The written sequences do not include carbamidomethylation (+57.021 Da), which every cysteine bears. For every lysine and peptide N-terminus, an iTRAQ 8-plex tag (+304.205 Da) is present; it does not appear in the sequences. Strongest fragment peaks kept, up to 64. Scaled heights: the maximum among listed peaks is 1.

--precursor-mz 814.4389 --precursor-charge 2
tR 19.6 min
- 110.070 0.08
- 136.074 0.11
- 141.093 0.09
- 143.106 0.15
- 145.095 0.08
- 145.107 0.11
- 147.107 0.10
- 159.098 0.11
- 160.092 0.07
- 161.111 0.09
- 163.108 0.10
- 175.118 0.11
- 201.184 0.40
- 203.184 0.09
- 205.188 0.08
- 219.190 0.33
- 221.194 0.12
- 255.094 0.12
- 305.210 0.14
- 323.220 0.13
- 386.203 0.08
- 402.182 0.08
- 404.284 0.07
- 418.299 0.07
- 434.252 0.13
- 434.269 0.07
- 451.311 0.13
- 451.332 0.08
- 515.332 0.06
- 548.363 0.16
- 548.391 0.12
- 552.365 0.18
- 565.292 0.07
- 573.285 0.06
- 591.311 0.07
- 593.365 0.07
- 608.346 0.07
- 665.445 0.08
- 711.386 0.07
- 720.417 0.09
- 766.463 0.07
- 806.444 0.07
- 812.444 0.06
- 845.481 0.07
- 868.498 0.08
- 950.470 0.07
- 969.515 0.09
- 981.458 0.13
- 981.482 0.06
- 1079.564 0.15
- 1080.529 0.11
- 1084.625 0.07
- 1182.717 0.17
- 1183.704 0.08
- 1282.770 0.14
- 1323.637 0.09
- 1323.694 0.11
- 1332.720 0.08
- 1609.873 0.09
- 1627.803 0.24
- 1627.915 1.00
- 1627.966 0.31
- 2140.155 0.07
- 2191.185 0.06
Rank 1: EMWTEVPK [90%]
Modified residues: only the fixed ones; Elemental formula: C60[13C]14H118N16[15N]2O20S; Theoretical neutral mass: 1626.8901 Da; Precursor mass error: -16.5 ppm; Residues whose order the peaks leave open: W3-E5
Interpreted peaks: 451.311 = y1, 548.363 = y2, 434.252 = b1, 565.292 = b2, 981.458 = b5, 1080.529 = b6, 305.210 = whole tag

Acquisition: Sample from Arachis hypogaea. Experimental condition: run type: fraction series; material: shell; extract: high-pH reversed-phase peptide fraction; itraq channels: mixed treatment conditions. Protein cleavage by trypsin. Measured on TripleTOF 5600.